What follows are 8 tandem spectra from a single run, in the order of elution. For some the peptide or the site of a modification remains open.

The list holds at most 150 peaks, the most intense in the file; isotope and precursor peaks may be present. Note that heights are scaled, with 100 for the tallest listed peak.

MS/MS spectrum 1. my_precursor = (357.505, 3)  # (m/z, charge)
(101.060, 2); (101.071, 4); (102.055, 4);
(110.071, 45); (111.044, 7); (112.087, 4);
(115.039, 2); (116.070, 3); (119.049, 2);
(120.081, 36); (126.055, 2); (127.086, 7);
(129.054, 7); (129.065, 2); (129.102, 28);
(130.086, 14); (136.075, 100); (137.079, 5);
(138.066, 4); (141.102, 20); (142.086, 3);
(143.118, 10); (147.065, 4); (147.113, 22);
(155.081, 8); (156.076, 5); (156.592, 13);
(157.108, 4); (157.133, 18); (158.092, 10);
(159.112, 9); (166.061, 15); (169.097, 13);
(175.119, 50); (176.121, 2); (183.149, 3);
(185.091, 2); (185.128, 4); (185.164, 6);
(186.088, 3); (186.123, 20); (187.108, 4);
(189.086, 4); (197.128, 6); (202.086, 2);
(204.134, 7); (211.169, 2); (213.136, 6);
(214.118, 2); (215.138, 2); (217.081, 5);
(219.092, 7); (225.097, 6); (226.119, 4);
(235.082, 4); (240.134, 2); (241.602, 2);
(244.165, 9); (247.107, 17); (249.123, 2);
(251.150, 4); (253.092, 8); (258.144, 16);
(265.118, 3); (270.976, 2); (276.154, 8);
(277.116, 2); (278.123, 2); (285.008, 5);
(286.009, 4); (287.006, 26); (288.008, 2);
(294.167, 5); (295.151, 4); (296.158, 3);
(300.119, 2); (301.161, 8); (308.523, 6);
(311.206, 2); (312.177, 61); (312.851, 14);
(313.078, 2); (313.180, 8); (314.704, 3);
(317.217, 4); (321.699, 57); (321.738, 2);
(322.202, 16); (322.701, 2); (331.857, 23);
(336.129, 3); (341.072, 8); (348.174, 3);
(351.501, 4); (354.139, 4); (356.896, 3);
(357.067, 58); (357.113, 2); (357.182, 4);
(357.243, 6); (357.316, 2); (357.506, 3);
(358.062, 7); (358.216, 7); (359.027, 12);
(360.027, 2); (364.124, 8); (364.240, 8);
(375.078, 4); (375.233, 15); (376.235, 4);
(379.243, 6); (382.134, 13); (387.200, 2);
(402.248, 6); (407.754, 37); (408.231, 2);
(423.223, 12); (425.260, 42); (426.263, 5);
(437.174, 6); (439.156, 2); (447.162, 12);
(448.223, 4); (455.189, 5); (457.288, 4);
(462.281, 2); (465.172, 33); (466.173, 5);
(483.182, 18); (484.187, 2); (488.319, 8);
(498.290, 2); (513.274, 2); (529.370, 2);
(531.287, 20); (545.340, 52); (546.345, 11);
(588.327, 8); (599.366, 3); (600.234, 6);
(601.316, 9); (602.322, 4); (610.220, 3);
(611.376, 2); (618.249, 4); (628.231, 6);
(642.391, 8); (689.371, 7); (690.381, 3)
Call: (fo)-HSETYLHR
Match probability: 65%
Also possible: HS(fo)ETYLHR (prob. 20%)
Peak annotations, assuming the first: 102.055 imm(E), 110.071 imm(H), 112.087 imm(R-NH3), 136.075 imm(Y), 137.079 imm(Y) 13C, 138.066 a1, 156.592 y2 2+, 157.108 y1-H2O, 158.092 y1-NH3, 166.061 b1, 175.119 y1, 176.121 y1 13C, 213.136 y3 2+, 225.097 a2, 235.082 b2-H2O, 253.092 b2, 294.167 y2-H2O, 295.151 y2-NH3, 312.177 y2, 313.180 y2 13C, 351.501 p-H2O 3+, 354.139 a3, 357.506 p 3+, 364.124 b3-H2O, 382.134 b3, 408.231 y3-NH3, 425.260 y3, 426.263 y3 13C, 455.189 a4, 465.172 b4-H2O, 466.173 b4-H2O 13C, 483.182 b4, 484.187 b4 13C, 588.327 y4, 628.231 b5-H2O, 689.371 y5, 690.381 y5 13C

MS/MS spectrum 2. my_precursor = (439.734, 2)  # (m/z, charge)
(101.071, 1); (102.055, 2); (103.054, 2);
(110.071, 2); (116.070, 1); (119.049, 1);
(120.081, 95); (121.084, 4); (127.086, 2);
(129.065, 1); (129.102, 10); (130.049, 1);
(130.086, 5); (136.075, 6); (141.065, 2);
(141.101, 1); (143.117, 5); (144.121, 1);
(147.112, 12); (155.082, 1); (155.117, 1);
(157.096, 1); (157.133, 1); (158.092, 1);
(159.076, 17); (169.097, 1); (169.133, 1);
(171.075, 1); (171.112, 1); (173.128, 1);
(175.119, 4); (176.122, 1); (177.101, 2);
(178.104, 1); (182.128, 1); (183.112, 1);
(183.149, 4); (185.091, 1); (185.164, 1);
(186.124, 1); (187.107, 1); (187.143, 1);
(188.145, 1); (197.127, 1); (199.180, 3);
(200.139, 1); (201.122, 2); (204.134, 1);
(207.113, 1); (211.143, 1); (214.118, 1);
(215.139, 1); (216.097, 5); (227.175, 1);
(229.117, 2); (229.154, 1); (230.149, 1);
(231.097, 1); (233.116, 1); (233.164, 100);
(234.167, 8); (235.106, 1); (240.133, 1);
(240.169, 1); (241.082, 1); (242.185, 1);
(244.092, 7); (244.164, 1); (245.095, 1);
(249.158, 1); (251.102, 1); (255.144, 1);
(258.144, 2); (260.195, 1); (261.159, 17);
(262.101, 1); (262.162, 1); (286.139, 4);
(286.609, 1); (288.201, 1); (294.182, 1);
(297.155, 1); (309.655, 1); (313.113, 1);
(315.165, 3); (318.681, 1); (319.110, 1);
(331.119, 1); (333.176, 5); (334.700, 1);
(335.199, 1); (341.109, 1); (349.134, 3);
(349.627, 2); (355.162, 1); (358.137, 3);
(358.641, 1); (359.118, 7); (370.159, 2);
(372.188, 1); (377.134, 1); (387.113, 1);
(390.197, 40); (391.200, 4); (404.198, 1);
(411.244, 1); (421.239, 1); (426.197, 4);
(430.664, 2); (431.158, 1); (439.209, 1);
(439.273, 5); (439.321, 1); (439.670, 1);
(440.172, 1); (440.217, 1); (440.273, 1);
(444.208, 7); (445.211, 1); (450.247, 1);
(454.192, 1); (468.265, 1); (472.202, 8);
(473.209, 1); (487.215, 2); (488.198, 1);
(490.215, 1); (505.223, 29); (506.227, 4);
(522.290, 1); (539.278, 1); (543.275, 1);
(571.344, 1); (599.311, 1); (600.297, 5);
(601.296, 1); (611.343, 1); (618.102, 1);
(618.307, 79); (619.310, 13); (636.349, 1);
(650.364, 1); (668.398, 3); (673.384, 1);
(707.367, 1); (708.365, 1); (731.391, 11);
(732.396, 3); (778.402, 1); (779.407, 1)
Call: FIIDGE(cam)K
Match probability: 65%
Also possible: FIID(cam)GEK (prob. 10%)
Peak annotations, assuming the first: 120.081 imm(F), 121.084 imm(F) 13C, 129.102 y1-H2O, 130.086 y1-NH3, 147.112 y1, 199.180 internal-II-CO, 201.122 internal-ID-CO, 216.097 internal-GE(cam)-CO, 227.175 internal-II, 229.117 internal-ID, 233.164 a2, 234.167 a2 13C, 244.092 internal-GE(cam), 245.095 internal-GE(cam) 13C, 261.159 b2, 262.162 b2 13C, 286.139 internal-IDG, 309.655 y5 2+, 315.165 y2-H2O, 333.176 y2, 341.109 internal-DGE(cam)-H2O, 359.118 internal-DGE(cam), 372.188 y3-H2O, 390.197 y3, 391.200 y3 13C, 472.202 internal-IDGE(cam), 473.209 internal-IDGE(cam) 13C, 487.215 y4-H2O, 488.198 y4-NH3, 505.223 y4, 506.227 y4 13C, 600.297 y5-H2O, 601.296 y5-H2O 13C, 618.307 y5, 619.310 y5 13C, 731.391 y6, 732.396 y6 13C

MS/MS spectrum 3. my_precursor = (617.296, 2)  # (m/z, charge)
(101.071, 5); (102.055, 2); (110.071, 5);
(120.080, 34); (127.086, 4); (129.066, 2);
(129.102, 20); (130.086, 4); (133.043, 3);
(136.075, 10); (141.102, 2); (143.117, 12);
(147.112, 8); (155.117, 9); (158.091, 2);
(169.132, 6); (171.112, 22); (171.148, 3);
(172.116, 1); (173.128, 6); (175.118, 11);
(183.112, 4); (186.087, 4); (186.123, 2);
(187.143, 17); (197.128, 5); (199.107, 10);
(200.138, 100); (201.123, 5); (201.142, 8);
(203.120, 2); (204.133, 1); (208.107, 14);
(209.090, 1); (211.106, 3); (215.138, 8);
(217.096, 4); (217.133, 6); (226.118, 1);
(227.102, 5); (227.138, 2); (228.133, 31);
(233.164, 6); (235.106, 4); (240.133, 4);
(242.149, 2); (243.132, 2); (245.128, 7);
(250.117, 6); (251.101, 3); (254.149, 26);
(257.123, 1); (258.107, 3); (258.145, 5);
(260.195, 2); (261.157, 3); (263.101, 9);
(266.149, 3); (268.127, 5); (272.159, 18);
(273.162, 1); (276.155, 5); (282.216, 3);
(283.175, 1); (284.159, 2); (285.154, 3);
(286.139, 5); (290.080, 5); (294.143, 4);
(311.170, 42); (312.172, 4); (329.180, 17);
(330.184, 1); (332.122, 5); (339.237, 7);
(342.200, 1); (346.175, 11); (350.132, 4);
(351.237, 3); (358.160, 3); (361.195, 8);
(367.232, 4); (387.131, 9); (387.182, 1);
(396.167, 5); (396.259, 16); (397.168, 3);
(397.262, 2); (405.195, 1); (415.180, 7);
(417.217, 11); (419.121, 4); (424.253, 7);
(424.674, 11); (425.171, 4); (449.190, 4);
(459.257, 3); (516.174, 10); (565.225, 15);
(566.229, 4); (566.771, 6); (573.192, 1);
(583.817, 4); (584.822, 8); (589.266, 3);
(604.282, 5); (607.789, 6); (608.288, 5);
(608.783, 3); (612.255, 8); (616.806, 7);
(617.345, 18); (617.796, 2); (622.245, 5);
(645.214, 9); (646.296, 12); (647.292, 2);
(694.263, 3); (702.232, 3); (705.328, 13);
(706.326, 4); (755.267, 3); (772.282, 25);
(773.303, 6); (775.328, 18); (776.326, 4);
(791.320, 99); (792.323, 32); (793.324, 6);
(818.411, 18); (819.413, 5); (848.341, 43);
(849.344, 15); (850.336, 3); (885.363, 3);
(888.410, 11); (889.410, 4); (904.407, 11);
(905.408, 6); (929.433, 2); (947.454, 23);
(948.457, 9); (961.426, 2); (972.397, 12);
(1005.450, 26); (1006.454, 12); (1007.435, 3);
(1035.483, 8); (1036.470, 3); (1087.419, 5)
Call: TPFLQ(deam)GGDAGNR
Match probability: 85%
Also possible: none found
Peak annotations: 120.080 imm(F), 158.091 y1-NH3, 171.112 a2, 172.116 a2 13C, 175.118 y1, 199.107 b2, 346.175 b3, 417.217 y4, 459.257 b4, 566.771 y11 2+, 589.266 y6, 775.328 y8, 776.326 y8 13C, 888.410 b9, 889.410 b9 13C, 1035.483 y10

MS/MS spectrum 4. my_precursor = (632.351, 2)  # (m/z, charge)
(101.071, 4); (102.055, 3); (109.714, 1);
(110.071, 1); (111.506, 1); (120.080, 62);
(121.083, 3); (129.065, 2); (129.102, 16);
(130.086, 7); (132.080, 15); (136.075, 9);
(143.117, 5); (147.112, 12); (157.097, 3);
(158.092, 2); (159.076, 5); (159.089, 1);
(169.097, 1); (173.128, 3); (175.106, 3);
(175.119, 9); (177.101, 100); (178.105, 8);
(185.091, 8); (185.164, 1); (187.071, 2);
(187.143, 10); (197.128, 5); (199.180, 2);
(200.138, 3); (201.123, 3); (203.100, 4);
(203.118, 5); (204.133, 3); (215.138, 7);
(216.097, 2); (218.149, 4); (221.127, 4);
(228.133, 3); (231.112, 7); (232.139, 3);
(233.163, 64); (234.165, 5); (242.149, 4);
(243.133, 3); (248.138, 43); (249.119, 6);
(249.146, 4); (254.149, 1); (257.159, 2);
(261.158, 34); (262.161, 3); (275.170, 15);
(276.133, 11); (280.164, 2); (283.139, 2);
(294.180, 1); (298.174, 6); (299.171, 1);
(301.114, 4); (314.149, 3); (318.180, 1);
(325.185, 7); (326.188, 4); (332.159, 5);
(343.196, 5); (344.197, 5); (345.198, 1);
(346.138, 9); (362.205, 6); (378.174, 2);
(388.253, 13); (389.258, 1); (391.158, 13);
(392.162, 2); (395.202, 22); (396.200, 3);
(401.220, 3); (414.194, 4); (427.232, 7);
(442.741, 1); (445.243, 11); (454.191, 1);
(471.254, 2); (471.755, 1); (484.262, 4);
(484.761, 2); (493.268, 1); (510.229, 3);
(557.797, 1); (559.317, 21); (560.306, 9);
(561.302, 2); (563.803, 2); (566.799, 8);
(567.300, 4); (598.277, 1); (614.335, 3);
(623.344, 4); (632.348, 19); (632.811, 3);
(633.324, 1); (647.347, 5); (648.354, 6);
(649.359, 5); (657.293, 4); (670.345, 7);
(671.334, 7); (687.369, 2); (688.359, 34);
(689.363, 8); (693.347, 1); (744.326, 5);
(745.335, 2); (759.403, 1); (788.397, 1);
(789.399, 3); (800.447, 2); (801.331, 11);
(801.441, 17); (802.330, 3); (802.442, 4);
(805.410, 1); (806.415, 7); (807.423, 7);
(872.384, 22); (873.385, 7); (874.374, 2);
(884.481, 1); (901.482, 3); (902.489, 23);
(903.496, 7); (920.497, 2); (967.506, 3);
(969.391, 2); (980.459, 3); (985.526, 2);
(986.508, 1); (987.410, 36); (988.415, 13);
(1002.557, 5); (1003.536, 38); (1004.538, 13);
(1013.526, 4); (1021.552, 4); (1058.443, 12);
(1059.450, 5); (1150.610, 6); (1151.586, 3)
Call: IFTTIQ(deam)GNIGAK
Match probability: 80%
Also possible: IFTTIQGN(deam)IGAK (prob. 15%)
Peak annotations, assuming the first: 101.071 internal-GA-CO, 120.080 imm(F), 121.083 imm(F) 13C, 129.065 internal-GA, 129.102 y1-H2O, 130.086 y1-NH3, 147.112 y1, 159.076 internal-Q(deam)G-CO, 175.106 internal-TT-CO, 185.091 internal-TT-H2O, 187.071 internal-Q(deam)G, 187.143 internal-TI-CO, 197.128 internal-TI-H2O, 200.138 y2-H2O, 201.123 y2-NH3, 203.100 internal-TT, 215.138 internal-TI, 218.149 y2, 228.133 internal-NI, 233.163 a2, 234.165 a2 13C, 242.149 internal-IGA, 243.133 internal-IQ(deam), 257.159 y3-H2O, 261.158 b2, 262.161 b2 13C, 275.170 y3, 280.164 y6 2+, 301.114 internal-Q(deam)GN, 344.197 b3-H2O, 345.198 b3-H2O 13C, 362.205 b3, 388.253 y4, 389.258 y4 13C, 401.220 y8 2+, 414.194 internal-IQ(deam)GN, 442.741 y9-H2O 2+, 445.243 b4-H2O, 493.268 y10-H2O 2+, 559.317 y6, 566.799 y11-H2O 2+, 567.300 y11-H2O 2+ 13C, 623.344 p-H2O 2+, 632.348 p 2+, 671.334 y7-NH3, 687.369 b6-H2O, 688.359 y7, 689.363 y7 13C, 801.441 y8, 802.442 y8 13C, 884.481 y9-H2O, 902.489 y9, 903.496 y9 13C, 985.526 y10-H2O, 986.508 y10-NH3, 1003.536 y10, 1004.538 y10 13C, 1150.610 y11

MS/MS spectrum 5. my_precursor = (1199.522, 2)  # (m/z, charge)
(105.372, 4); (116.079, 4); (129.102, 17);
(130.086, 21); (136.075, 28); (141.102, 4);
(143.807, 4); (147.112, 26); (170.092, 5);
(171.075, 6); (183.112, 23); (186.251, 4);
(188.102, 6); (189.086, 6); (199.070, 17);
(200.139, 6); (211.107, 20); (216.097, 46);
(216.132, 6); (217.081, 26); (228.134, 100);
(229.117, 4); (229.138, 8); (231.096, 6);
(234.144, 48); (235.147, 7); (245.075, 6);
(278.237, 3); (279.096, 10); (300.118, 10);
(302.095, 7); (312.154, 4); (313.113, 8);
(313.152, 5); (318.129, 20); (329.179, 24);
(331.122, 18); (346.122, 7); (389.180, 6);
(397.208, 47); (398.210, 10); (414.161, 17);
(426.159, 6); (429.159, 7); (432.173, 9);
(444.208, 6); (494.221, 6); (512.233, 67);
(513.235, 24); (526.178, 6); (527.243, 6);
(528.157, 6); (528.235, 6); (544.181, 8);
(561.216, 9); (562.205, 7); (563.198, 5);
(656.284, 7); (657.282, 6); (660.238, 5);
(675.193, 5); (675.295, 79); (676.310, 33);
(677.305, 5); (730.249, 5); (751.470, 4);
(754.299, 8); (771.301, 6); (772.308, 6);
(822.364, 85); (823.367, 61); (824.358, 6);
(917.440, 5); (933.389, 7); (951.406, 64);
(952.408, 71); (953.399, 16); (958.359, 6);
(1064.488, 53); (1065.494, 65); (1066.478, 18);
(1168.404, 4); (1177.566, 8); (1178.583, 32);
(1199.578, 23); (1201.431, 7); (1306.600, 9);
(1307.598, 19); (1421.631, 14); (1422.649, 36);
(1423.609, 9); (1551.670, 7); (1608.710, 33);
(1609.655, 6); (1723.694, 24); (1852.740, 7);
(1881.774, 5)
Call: INTDTEDGEDEIIEFYDYSK picked at isotope +2
Match probability: 99%
Also possible: none found
Peak annotations: 129.102 y1-H2O, 130.086 y1-NH3, 136.075 imm(Y), 147.112 y1, 188.102 internal-NT-CO, 189.086 internal-TD-CO, 199.070 internal-TD-H2O, 200.139 a2, 211.107 b2-NH3, 216.097 internal-NT, 216.132 y2-H2O, 217.081 internal-TD, 228.134 b2, 229.138 b2 13C, 231.096 internal-TE, 234.144 y2, 235.147 y2 13C, 245.075 internal-ED, 279.096 internal-YD, 300.118 internal-TDT-H2O, 302.095 internal-EDG, 312.154 b3-NH3, 313.113 internal-NTD-H2O, 318.129 internal-TDT, 329.179 b3, 331.122 internal-NTD, 346.122 internal-DTE, 397.208 y3, 398.210 y3 13C, 432.173 internal-NTDT, 444.208 b4, 494.221 y4-H2O, 512.233 y4, 513.235 y4 13C, 527.243 b5-H2O, 656.284 b6-H2O, 657.282 b6-H2O 13C, 675.295 y5, 822.364 y6, 823.367 y6 13C, 933.389 y7-H2O, 951.406 y7, 952.408 y7 13C, 958.359 b9-NH3, 1064.488 y8, 1065.494 y8 13C, 1177.566 y9, 1201.431 b11-H2O, 1306.600 y10, 1307.598 y10 13C, 1421.631 y11

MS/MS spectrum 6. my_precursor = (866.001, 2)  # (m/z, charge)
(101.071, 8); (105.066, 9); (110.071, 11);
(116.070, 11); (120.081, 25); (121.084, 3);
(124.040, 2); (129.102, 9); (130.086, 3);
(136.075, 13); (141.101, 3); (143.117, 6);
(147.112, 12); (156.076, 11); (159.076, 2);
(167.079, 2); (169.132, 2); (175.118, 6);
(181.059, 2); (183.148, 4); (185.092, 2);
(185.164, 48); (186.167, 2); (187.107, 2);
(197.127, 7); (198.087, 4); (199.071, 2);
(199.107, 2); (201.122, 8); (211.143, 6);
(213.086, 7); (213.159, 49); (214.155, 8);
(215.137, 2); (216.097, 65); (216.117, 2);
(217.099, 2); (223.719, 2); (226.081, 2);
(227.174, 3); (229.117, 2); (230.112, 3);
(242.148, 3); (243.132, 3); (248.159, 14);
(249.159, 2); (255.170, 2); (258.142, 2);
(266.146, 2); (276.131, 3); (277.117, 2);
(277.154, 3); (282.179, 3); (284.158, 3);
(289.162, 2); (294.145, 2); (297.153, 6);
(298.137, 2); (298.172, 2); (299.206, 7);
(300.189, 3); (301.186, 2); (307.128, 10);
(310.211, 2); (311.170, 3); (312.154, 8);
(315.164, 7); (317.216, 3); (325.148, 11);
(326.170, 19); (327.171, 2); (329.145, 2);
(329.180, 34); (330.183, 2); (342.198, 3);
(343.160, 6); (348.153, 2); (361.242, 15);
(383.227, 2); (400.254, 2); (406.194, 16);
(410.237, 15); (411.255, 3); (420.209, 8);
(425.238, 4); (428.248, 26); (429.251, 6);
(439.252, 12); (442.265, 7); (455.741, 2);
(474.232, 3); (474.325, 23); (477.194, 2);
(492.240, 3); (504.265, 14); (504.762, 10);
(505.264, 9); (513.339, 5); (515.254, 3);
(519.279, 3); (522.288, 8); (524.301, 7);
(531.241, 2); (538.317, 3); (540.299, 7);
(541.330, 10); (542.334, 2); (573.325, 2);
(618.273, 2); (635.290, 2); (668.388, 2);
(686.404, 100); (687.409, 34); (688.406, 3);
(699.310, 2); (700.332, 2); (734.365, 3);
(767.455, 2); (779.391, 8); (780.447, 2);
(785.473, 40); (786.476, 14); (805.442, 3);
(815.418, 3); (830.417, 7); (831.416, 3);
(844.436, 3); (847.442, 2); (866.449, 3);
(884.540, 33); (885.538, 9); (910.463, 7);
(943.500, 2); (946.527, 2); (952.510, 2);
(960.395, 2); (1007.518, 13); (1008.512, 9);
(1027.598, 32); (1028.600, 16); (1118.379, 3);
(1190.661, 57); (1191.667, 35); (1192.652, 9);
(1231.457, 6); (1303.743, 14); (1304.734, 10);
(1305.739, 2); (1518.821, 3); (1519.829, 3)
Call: LVSQIYE(me)VVPDILTK
Match probability: 90%
Also possible: none found
Peak annotations: 101.071 imm(Q), 129.102 y1-H2O, 130.086 y1-NH3, 136.075 imm(Y), 147.112 y1, 169.132 internal-VP-CO, 185.092 internal-PD-CO, 185.164 a2, 186.167 a2 13C, 187.107 internal-VS, 197.127 internal-VP, 198.087 internal-SQ-H2O, 201.122 internal-DI-CO, 213.086 internal-PD, 213.159 b2, 214.155 internal-QI-CO, 215.137 internal-LT, 216.097 internal-SQ, 217.099 internal-SQ 13C, 227.174 internal-IL, 229.117 internal-DI, 242.148 internal-QI, 243.132 internal-E(me)V, 248.159 y2, 249.159 internal-IY-CO, 277.154 internal-IY, 282.179 b3-H2O, 297.153 internal-VSQ-H2O, 300.189 b3, 307.128 internal-YE(me), 311.170 internal-SQI-H2O, 312.154 internal-VPD, 315.164 internal-VSQ, 326.170 internal-PDI, 327.171 internal-PDI 13C, 329.180 internal-SQI, 330.183 internal-SQI 13C, 342.198 internal-E(me)VV, 361.242 y3, 400.254 a4, 406.194 internal-YE(me)V, 410.237 b4-H2O, 420.209 internal-IYE(me), 425.238 internal-VPDI, 428.248 b4, 429.251 b4 13C, 439.252 internal-E(me)VVP, 474.325 y4, 492.240 internal-SQIY, 505.264 internal-YE(me)VV, 513.339 a5, 519.279 internal-IYE(me)V, 524.301 b5-NH3, 540.299 internal-PDILT, 541.330 b5, 542.334 b5 13C, 668.388 y6-H2O, 686.404 y6, 687.409 y6 13C, 688.406 y6 13C2, 767.455 y7-H2O, 785.473 y7, 786.476 y7 13C, 830.417 b7-NH3, 831.416 b7-NH3 13C, 884.540 y8, 885.538 y8 13C, 946.527 b8, 1027.598 y9, 1028.600 y9 13C, 1190.661 y10, 1191.667 y10 13C, 1303.743 y11, 1518.821 y13, 1519.829 y13 13C

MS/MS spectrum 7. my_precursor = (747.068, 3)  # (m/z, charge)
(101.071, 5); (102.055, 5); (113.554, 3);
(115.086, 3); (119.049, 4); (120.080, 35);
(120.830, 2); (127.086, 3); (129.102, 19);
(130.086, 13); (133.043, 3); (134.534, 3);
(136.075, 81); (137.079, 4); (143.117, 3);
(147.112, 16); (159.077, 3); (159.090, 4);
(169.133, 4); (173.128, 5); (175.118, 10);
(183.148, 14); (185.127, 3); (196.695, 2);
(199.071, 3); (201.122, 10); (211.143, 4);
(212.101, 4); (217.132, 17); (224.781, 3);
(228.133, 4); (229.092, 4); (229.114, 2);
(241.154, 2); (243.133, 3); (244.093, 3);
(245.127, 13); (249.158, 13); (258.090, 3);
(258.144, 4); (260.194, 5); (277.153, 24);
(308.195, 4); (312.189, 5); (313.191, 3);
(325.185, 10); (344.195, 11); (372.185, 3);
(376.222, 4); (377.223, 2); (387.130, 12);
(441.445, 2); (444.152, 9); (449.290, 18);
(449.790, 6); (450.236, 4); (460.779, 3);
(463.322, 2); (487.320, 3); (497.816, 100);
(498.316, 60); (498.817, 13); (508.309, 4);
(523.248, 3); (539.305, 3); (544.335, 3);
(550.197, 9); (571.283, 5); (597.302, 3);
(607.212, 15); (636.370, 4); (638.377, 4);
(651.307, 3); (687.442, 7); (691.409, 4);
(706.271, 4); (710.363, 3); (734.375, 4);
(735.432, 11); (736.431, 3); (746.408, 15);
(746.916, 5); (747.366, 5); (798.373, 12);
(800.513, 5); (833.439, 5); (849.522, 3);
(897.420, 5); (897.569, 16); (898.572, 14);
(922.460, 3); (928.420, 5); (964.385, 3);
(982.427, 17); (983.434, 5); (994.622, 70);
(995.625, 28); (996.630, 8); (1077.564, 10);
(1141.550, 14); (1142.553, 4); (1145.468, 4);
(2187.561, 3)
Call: YLVYGPC(cam)EYVPPLTVQVLK picked at isotope +1
Match probability: 99%
Also possible: none found
Peak annotations: 101.071 imm(Q), 102.055 imm(E), 129.102 y1-H2O, 130.086 y1-NH3, 133.043 imm(C(cam)), 136.075 imm(Y), 137.079 imm(Y) 13C, 147.112 y1, 173.128 internal-TV-CO, 183.148 internal-PL-CO, 201.122 internal-TV, 211.143 internal-PL, 228.133 internal-VQ, 249.158 a2, 258.090 internal-PC(cam), 260.194 y2, 277.153 b2, 308.195 internal-PPL, 312.189 internal-PLT, 376.222 b3, 387.130 internal-PC(cam)E, 444.152 internal-GPC(cam)E, 449.290 y8 2+, 449.790 y8 2+ 13C, 487.320 y4, 497.816 y9 2+, 498.316 y9 2+ 13C, 498.817 y9 2+ 13C2, 508.309 internal-PPLTV, 550.197 internal-PC(cam)EY, 636.370 internal-PPLTVQ, 687.442 y6, 800.513 y7, 897.569 y8, 898.572 y8 13C, 982.427 b8, 983.434 b8 13C, 994.622 y9, 995.625 y9 13C, 996.630 y9 13C2

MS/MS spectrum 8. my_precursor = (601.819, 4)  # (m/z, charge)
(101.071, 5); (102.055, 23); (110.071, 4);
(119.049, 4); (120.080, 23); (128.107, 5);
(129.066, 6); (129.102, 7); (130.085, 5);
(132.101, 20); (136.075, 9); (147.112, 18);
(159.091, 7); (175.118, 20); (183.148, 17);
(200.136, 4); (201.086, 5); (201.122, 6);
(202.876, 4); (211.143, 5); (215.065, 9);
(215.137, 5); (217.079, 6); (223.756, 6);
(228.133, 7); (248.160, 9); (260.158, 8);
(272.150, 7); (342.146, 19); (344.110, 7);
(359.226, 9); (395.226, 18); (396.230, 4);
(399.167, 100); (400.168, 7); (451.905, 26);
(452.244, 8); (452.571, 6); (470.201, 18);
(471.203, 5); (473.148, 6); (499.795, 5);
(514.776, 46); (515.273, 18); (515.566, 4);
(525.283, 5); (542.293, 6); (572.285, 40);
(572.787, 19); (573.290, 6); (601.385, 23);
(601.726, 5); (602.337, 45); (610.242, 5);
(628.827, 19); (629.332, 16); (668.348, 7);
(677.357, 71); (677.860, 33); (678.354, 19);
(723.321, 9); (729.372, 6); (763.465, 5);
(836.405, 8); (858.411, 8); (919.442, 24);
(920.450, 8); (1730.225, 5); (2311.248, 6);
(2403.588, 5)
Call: DEIDHLLTLPIDGIISDRPDR picked at isotope +1
Match probability: 90%
Also possible: none found
Peak annotations: 102.055 imm(E), 110.071 imm(H), 175.118 y1, 217.079 a2, 272.150 y4 2+, 451.905 y12 3+, 514.776 y9 2+, 515.273 y9 2+ 13C, 525.283 y4-H2O, 572.285 y10 2+, 572.787 y10 2+ 13C, 573.290 y10 2+ 13C2, 610.242 b5, 628.827 y11 2+, 629.332 y11 2+ 13C, 668.348 y12-H2O 2+, 677.357 y12 2+, 677.860 y12 2+ 13C, 723.321 b6, 836.405 b7, 919.442 b8-H2O, 920.450 b8-H2O 13C

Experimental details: Species listed for the study: Dictyostelium discoideum and Salmonella enterica subsp. enterica serovar Typhimurium str. 14028S. Vacuole-enriched fractions run on NuPAGE 4-12% gel, each lane cut into 10 slices, reduced, alkylated, in-gel trypsin digestion, C18 desalting; nano-LC (EASY-nLC 1000, 15 cm C18, 30 min gradient) on Q Exactive Plus, DDA top-10 HCD. The sample: fraction: gel slice 6. Digestion was done with trypsin. The experiment used HCD for fragmentation.